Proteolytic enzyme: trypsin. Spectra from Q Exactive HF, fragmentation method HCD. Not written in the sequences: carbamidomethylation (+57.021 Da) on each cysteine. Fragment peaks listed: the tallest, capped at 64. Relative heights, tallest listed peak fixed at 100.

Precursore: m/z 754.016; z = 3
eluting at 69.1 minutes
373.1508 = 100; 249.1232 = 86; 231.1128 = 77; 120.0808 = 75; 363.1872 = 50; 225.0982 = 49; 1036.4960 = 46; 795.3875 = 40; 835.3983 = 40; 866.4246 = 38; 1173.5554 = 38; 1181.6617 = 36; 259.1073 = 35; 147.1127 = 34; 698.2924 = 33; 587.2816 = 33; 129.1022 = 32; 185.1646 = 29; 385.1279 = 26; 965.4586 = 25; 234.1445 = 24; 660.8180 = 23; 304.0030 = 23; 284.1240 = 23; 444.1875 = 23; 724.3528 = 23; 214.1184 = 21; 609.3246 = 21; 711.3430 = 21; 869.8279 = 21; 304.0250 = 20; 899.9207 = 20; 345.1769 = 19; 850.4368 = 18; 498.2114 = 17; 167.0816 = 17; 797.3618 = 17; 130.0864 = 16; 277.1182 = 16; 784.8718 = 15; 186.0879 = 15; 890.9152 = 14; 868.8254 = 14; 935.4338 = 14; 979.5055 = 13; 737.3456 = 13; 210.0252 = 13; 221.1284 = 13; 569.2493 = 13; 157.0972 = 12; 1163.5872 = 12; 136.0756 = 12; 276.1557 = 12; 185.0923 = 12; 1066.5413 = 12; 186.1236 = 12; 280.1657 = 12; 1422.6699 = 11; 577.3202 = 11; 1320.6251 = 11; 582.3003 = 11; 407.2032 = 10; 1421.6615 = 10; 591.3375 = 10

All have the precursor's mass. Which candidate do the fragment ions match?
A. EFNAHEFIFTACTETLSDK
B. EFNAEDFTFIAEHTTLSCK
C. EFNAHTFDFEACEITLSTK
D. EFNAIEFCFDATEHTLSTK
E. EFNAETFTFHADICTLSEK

E fits best. In terms of matched b and y ions, the counts are 4 for A, 5 for B, 4 for C, 4 for D and 19 for E.

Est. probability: 99%
Identified fragments: b3-H2O at 373.1508, a2 at 249.1232, F immonium at 120.0808, y3 at 363.1872, y9 at 1036.4960, y14²⁺ at 835.3983, y10 at 1173.5554, b2-H2O at 259.1073, y1 at 147.1127, y10²⁺ at 587.2816, y1-H2O at 129.1022, y8 at 965.4586, y11²⁺ at 660.8180, b4-H2O at 444.1875, y12²⁺ at 711.3430, y15²⁺ at 899.9207, y3-H2O at 345.1769, y7 at 850.4368, y1-NH3 at 130.0864, b2 at 277.1182, y13²⁺ at 784.8718, internal NA at 186.0879, y15-H2O²⁺ at 890.9152, y16²⁺ at 935.4338, y6 at 737.3456, y2 at 276.1557, y12 isotope at 1422.6699, y5 at 577.3202, y11 at 1320.6251, y12 at 1421.6615